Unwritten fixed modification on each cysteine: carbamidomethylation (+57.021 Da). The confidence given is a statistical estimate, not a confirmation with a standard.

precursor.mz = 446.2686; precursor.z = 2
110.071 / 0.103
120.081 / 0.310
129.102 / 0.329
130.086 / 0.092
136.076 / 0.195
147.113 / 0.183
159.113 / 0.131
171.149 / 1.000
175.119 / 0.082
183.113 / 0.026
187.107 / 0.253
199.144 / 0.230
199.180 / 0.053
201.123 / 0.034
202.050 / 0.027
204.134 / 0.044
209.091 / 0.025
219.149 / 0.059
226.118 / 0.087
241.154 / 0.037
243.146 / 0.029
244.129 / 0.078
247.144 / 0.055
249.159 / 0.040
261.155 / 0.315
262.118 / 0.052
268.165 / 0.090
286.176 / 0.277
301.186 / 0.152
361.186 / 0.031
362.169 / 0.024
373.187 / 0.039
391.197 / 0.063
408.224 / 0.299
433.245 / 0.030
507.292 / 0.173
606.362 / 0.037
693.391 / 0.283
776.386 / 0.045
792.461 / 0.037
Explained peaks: 120.081 imm. F, 129.102 y1-H2O, 130.086 y1-NH3, 147.113 y1, 159.113 VS-CO internal, 171.149 a2, 187.107 VS internal, 199.144 b2, 219.149 VF-CO internal, 243.146 y2-H2O, 244.129 y2-NH3, 247.144 VF internal, 261.155 y2, 262.118 FN internal, 268.165 b3-H2O, 286.176 b3, 361.186 VFN internal, 391.197 y3-NH3, 408.224 y3, 433.245 SVVF internal, 507.292 y4, 606.362 y5, 693.391 y6, 792.461 y7
Peptide call: VVSVVFNK (confidence 99%)
Modified residues: none | Formula: C42H70N10O11 | Monoisotopic mass: 890.5226 Da | Error: +0.1 ppm | Neutral mass: 890.523 Da | Order taken from the database: none

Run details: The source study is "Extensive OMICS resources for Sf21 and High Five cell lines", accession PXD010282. Species listed for the study: Spodoptera frugiperda and Trichoplusia ni. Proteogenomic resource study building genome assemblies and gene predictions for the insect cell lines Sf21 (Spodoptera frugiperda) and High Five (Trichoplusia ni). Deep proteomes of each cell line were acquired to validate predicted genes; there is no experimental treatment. Proteolysis: trypsin. Fragment m/z values are singly charged equivalents where a charge could be assigned, and as recorded otherwise.